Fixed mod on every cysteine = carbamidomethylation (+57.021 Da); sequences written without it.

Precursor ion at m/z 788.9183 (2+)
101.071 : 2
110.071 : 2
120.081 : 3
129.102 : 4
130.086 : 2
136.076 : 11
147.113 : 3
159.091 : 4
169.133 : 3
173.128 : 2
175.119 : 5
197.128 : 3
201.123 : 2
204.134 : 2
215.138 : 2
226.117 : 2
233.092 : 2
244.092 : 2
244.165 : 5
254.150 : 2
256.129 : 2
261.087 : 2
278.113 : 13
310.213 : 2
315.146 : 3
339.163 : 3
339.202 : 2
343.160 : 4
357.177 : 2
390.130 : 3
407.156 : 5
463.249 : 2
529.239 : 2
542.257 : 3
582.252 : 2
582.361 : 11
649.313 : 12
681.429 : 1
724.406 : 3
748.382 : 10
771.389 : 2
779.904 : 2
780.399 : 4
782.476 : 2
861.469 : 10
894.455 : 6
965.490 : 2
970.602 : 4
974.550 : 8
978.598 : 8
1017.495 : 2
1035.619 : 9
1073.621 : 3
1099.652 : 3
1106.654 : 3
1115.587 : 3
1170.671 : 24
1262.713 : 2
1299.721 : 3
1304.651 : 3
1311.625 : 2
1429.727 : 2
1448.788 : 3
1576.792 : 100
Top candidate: YNEPVLLVGETGTGK (0.99)
Mods: none; Formula: C70H113N17O24; Precursor error: +4.8 ppm; Share of listed intensity explained: 35%; Bond coverage: 10 of 14; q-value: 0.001; Order taken from the database: Y1-N2, G9-E10, T11-T13
Peak annotations:
129.10	y1-H2O
130.09	y1-NH3
136.08	imm(Y)
147.11	y1
204.13	y2
261.09	b2-NH3
278.11	b2
310.21	internal PVL
390.13	b3-NH3
407.16	b3
463.25	y5
649.31	y7
748.38	y8
779.90	parent-H2O++
780.40	parent-NH3++
861.47	y9
974.55	y10
1073.62	y11
1170.67	y12
1299.72	y13

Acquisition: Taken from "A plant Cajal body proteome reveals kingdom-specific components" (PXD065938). Species: Nicotiana benthamiana. Sample conditions: material: leaf nuclear fractions and isolated Cajal bodies; extract: fluorescence-activated sorted nuclei and particles, crosslink reversed; method: label-free, Orbitrap Exploris 480, top20 HCD; pooled peak list. The protease here was trypsin. Fragment m/z values are singly charged equivalents where a charge could be assigned, and as recorded otherwise.